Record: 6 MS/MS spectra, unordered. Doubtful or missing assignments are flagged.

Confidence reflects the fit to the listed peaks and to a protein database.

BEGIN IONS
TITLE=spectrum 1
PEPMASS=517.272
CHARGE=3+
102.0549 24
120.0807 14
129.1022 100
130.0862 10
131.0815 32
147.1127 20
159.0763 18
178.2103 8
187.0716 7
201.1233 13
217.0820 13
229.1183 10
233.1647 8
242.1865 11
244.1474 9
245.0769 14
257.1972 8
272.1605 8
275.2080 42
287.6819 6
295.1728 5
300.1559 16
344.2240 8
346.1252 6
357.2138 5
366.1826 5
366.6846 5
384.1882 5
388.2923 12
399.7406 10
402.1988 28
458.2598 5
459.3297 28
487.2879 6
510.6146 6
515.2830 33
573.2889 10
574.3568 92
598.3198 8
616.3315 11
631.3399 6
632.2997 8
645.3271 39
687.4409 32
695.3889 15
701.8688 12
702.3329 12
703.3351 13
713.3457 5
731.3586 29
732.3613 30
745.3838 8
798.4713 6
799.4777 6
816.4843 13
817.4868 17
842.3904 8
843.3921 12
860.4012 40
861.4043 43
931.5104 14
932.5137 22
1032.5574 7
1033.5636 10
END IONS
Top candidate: no peptide assigned

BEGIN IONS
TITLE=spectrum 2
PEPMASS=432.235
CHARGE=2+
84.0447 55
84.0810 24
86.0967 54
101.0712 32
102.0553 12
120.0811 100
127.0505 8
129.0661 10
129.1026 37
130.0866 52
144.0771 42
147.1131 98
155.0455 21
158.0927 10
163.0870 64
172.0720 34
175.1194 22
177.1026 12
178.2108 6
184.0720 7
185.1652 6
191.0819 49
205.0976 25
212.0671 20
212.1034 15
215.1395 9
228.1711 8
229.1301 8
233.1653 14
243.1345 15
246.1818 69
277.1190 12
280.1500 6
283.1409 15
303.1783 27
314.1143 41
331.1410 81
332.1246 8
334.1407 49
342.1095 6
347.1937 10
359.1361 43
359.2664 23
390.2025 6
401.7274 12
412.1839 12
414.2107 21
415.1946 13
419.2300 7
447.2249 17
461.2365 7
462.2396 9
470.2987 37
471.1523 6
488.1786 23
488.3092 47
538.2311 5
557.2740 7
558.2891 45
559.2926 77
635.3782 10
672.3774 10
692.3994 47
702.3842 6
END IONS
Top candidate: (+42.01)-QGFEIVK at M+1 (likely, 80%); (+42.01)-Q(+0.98)GFEIVK (long shot, 10%)
Ion assignments (top candidate): 84.0447 E-H2O immonium; 84.0810 K-NH3 immonium; 86.0967 L/I immonium; 101.0712 Q immonium; 102.0553 E immonium; 120.0811 F immonium; 129.1026 y1-H2O; 130.0866 y1-NH3; 147.1131 y1; 228.1711 y2-H2O; 246.1818 y2; 334.1407 int GFE; 359.2664 y3; 390.2025 int FEI; 447.2249 int GFEI; 470.2987 y4-H2O; 488.3092 y4; 635.3782 y5; 692.3994 y6

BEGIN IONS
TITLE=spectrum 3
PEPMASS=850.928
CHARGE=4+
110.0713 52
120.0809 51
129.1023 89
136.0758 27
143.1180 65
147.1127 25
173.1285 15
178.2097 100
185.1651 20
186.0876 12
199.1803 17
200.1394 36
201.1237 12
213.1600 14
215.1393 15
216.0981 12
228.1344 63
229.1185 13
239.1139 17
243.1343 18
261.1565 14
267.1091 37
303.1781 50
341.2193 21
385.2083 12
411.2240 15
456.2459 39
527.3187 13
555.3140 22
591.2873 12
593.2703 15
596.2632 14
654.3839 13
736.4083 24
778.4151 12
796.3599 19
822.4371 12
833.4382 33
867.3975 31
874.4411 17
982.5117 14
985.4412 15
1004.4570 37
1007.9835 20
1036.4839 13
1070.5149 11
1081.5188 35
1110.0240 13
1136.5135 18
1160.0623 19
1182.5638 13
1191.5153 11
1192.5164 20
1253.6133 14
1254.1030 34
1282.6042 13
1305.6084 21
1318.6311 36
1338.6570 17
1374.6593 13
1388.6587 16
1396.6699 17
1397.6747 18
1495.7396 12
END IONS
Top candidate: unassigned

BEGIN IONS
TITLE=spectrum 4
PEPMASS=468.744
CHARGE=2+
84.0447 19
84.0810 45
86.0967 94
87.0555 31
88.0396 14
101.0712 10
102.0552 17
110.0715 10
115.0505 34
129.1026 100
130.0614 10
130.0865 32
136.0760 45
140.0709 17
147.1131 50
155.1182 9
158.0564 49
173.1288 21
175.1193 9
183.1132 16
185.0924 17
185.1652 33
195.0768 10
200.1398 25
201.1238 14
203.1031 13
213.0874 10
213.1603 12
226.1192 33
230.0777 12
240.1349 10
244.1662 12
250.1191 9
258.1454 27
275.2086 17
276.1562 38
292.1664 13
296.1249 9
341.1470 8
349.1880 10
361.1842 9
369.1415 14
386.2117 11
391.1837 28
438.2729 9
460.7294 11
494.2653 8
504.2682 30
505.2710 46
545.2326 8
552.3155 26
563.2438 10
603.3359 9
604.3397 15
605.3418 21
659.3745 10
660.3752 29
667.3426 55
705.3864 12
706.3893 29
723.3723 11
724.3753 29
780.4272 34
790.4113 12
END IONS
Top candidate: (+42.01)-NLDNYKK (near certain, 99%)
Calculated monoisotopic mass: 935.4712 Da
Ion assignments: 84.0810 K-NH3 immonium; 86.0967 L/I immonium; 87.0555 N immonium; 88.0396 D immonium; 129.1026 y1-H2O; 130.0865 y1-NH3; 136.0760 Y immonium; 147.1131 y1; 275.2086 y2; 438.2729 y3; 552.3155 y4; 667.3426 y5; 780.4272 y6

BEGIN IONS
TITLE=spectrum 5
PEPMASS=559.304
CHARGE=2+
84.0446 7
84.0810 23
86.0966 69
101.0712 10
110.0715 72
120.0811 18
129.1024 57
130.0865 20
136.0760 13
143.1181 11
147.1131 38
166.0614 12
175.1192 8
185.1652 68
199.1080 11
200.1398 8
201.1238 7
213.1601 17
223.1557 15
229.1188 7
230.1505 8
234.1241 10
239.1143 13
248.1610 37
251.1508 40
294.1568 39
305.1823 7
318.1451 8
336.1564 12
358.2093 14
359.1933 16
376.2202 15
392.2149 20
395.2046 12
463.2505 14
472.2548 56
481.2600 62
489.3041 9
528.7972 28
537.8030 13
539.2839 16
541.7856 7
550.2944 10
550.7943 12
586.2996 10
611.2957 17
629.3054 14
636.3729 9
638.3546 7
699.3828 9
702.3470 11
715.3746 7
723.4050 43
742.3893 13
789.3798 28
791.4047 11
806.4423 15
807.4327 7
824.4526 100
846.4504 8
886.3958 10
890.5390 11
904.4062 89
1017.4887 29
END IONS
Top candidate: (+42.01)-LHTSFIQTK at M+1 (very likely, 90%)
Calculated monoisotopic mass: 1115.5975 Da
Ion assignments: 84.0446 Q-NH3 immonium; 84.0810 K-NH3 immonium; 86.0966 L/I immonium; 101.0712 Q immonium; 110.0715 H immonium; 120.0811 F immonium; 129.1024 y1-H2O; 130.0865 y1-NH3; 147.1131 y1; 230.1505 y2-H2O; 239.1143 int HT; 248.1610 y2; 318.1451 int TSF-H2O; 336.1564 int TSF; 358.2093 y3-H2O; 359.1933 y3-NH3; 376.2202 y3; 472.2548 y8-H2O++; 481.2600 y8++; 489.3041 y4; 550.2944 prec-NH3++; 550.7943 prec-NH3++ M+1; 636.3729 y5; 723.4050 y6; 806.4423 y7-H2O; 807.4327 y7-NH3; 824.4526 y7

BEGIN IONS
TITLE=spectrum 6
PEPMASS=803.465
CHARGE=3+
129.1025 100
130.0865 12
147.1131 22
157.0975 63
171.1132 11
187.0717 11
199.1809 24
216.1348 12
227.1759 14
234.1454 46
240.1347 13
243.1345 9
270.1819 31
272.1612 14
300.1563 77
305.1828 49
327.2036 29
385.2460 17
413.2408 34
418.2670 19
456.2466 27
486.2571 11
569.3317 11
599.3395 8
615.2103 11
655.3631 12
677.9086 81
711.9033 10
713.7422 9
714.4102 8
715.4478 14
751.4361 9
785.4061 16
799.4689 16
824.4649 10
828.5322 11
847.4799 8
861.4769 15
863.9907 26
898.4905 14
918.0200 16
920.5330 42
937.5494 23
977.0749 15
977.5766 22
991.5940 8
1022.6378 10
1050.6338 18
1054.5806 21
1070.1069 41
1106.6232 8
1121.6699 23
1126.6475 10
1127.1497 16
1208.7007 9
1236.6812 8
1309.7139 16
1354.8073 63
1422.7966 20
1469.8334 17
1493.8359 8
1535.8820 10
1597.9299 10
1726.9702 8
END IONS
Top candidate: (+42.01)-IIGEIIEKDPTIRENILIASK at M+1 (near certain, 99%)
Calculated monoisotopic mass: 2406.3734 Da
Ion assignments: 129.1025 y1-H2O; 130.0865 y1-NH3; 147.1131 y1; 216.1348 y2-H2O; 234.1454 y2; 272.1612 int IAS; 300.1563 int IGE; 305.1828 y3; 385.2460 int LIAS; 413.2408 int IGEI; 418.2670 y4; 486.2571 int IEKD; 677.9086 y12++; 713.7422 y19+++; 751.4361 y20+++; 799.4689 y14++; 863.9907 y15++; 920.5330 y16++; 977.0749 y17++; 977.5766 y17++ M+1; 1070.1069 y19++; 1126.6475 y20++; 1127.1497 y20++ M+1; 1354.8073 y12; 1469.8334 y13; 1597.9299 y14; 1726.9702 y15

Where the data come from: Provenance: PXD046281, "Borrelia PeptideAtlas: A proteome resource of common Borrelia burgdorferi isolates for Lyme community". Derived from Borreliella burgdorferi.